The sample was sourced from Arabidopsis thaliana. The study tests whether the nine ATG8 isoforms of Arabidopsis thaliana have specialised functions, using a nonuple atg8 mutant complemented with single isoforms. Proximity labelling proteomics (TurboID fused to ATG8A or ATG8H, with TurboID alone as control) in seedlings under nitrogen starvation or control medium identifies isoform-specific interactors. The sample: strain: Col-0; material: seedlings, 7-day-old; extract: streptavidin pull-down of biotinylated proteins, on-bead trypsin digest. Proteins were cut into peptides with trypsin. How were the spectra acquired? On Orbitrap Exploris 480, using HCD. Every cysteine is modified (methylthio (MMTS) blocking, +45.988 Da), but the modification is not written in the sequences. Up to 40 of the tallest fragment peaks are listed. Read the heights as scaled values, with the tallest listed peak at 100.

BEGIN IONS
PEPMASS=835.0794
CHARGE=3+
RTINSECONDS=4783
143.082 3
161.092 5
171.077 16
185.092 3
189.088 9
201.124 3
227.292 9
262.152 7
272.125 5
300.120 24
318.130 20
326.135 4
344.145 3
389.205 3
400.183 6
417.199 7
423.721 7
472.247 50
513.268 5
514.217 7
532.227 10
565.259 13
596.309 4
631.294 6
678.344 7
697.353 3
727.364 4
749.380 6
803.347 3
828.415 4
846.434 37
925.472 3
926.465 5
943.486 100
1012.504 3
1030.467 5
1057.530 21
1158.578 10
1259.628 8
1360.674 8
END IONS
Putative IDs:
1. STEVDVN[Deamidated]GVQLTTTNPPAISSESR - 95%
Modifications: deamidation on N7
Matched intensity: 92%
Bonds covered: 17 of 23
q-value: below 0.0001
Stretches of unproven order: S1-T2, N7-G8, V9-Q10, S20-E22, S23-R24
Ions assigned: 161.092 (a2), 171.077 (b2-H2O), 189.088 (b2), 201.124 (int IS), 262.152 (y2), 272.125 (int VN[Deamidated]G), 300.120 (b3-H2O), 318.130 (b3), 326.135 (int EVD-H2O), 344.145 (int EVD), 389.205 (a4), 400.183 (int N[Deamidated]GVQ), 417.199 (b4), 423.721 (y8++), 472.247 (y9++), 514.217 (b5-H2O), 532.227 (b5), 565.259 (y5), 631.294 (b6), 678.344 (y6), 749.380 (y7), 803.347 (b8), 828.415 (y8-H2O), 846.434 (y8), 925.472 (y9-H2O), 926.465 (y9-NH3), 943.486 (y9), 1030.467 (b10), 1057.530 (y10), 1158.578 (y11), 1259.628 (y12), 1360.674 (y13)